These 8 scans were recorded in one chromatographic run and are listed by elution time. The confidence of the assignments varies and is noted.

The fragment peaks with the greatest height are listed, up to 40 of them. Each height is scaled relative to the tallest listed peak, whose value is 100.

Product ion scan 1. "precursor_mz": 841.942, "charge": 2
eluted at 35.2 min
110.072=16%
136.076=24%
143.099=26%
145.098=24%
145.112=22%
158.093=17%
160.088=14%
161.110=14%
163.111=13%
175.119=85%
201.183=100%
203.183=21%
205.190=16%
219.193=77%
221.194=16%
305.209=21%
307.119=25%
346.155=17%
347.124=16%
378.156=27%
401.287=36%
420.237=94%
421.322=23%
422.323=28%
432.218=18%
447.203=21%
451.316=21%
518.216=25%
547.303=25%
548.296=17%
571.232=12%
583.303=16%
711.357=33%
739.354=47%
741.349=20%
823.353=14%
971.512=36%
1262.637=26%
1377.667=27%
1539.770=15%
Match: (itraq8)-DYQPTEQDILR at M+1
Conf.: 99%
Matched peaks: 175.119 y1, 401.287 y3, 971.512 y8, 1262.637 y10, 420.237 b1, 583.303 b2, 711.357 b3, 158.093 y1-NH3, 571.232 internal-PTEQD, 136.076 immonium Y

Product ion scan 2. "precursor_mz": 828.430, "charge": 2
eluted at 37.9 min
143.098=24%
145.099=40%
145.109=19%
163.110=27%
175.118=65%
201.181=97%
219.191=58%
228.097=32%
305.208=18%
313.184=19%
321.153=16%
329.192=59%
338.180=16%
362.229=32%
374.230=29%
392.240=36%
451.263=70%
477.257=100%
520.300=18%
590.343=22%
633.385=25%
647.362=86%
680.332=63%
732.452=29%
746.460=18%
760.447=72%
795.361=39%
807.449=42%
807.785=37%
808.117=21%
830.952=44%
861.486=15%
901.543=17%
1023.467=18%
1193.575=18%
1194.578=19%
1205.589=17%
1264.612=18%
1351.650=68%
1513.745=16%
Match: (itraq8)-SAGLIDDNDIYR
Conf.: 99%
Taxon: Penaeus vannamei; Peptide ends: one end was not made by the enzyme
Matched peaks: 175.118 y1, 338.180 y2, 451.263 y3, 680.332 y5, 795.361 y6, 1023.467 y8, 1193.575 y10, 1264.612 y11, 392.240 b1, 520.300 b3, 633.385 b4, 746.460 b5, 861.486 b6, 1205.589 b9, 321.153 y2-NH3, 305.208 cleaved tag, 1194.578 y10+i

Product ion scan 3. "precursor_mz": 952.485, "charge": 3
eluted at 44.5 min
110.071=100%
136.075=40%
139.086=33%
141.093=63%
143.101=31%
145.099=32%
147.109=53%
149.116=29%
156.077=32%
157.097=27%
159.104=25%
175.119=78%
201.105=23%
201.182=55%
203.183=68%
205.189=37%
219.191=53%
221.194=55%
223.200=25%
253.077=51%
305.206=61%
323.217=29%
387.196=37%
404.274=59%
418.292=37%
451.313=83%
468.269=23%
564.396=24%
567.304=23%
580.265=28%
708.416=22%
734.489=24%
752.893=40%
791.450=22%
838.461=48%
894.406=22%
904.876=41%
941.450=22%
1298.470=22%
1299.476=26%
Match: (itraq8)-W(ox)EEEHQYGNAEDIAEGIIK(itraq8)
Conf.: 35%
Matched peaks: 451.313 y1, 564.396 y2, 894.406 b4, 580.265 b6(2+), 904.876 b12(2+), 110.071 immonium H, 136.075 immonium Y

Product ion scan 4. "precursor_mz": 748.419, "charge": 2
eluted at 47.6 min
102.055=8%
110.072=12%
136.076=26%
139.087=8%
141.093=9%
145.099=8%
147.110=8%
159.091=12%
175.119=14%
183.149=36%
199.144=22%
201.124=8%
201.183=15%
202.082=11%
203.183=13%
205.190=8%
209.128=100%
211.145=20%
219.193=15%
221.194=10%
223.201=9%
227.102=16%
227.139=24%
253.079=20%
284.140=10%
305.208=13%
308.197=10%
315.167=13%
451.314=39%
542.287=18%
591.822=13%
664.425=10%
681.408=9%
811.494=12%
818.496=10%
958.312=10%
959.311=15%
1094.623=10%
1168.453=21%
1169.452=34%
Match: NSLSPWFNVK(itraq8)
Conf.: 99%
Taxon: Penaeus vannamei
Matched peaks: 451.314 y1, 664.425 y3, 811.494 y4, 1094.623 y6, 202.082 b2, 315.167 b3, 159.091 immonium W, 305.208 cleaved tag

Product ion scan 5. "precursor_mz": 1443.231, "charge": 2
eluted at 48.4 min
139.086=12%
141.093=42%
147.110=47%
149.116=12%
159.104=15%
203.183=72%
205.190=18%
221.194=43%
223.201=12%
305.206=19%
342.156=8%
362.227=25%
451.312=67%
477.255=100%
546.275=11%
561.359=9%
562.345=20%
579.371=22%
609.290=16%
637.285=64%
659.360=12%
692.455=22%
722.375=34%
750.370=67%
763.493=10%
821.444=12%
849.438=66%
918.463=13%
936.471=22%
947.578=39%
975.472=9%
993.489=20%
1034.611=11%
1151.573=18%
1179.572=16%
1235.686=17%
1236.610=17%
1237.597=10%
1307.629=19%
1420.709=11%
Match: (itraq8)-GDC(cam)IVSGWGALTEGGSSPSALQK(itraq8)
Conf.: 90%
Peptide ends: one end was not made by the enzyme
Matched peaks: 451.312 y1, 579.371 y2, 692.455 y3, 763.493 y4, 947.578 y6, 1034.611 y7, 1235.686 y10, 362.227 b1, 477.255 b2, 637.285 b3, 750.370 b4, 849.438 b5, 936.471 b6, 993.489 b7, 1179.572 b8, 1307.629 b10, 1420.709 b11, 561.359 y2-H2O, 562.345 y2-NH3, 918.463 b6-H2O, 975.472 b7-H2O, 609.290 a3, 722.375 a4, 821.444 a5, 1151.573 a8

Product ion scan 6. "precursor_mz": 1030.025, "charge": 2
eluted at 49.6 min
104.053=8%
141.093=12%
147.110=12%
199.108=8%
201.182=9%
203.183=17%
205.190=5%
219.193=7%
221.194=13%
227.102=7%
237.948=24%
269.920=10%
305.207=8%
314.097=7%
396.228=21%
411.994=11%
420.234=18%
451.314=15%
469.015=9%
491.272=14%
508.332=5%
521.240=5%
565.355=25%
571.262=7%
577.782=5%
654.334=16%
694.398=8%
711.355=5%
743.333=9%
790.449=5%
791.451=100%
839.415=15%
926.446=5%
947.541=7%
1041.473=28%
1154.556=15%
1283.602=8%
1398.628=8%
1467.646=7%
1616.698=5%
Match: (itraq8)-WDMAEEENWIK(itraq8)
Conf.: 60%
Matched peaks: 451.314 y1, 104.053 immonium M

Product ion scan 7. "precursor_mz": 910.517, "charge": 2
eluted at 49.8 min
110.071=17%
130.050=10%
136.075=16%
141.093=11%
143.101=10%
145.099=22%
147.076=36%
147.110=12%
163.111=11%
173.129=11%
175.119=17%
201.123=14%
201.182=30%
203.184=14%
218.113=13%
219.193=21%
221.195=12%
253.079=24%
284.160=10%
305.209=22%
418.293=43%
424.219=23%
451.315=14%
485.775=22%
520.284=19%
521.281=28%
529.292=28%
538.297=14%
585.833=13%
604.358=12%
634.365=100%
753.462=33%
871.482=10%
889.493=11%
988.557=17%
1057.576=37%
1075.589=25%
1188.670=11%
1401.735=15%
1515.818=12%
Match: (itraq8)-IGEYAIDVPLTAPR at M+1
Conf.: 60%
Matched peaks: 175.119 y1, 753.462 y7, 1401.735 y13, 418.293 b1, 604.358 b3, 136.075 immonium Y

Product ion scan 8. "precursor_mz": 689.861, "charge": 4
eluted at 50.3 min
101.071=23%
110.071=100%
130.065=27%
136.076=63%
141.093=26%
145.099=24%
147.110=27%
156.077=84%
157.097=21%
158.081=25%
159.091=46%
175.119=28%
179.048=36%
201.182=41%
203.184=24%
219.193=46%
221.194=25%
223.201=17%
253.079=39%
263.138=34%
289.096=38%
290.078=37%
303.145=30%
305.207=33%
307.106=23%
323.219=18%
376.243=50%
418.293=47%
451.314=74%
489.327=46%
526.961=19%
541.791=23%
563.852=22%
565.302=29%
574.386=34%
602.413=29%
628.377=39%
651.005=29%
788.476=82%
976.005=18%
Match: (itraq8)-K(itraq8)FLEEHANDEQPFFLFH
Conf.: 55%
Matched peaks: 156.077 y1, 303.145 y2, 563.852 b4(2+), 628.377 b5(2+), 101.071 immonium Q, 110.071 immonium H

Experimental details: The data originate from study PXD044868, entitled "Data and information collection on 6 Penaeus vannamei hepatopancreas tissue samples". Source species: Penaeus vannamei. Experimental condition: material: hepatopancreas; treatment: white spot syndrome virus infection; time: 12 h post infection. Proteins were subjected to digestion with trypsin. These spectra were measured on Q Exactive HF.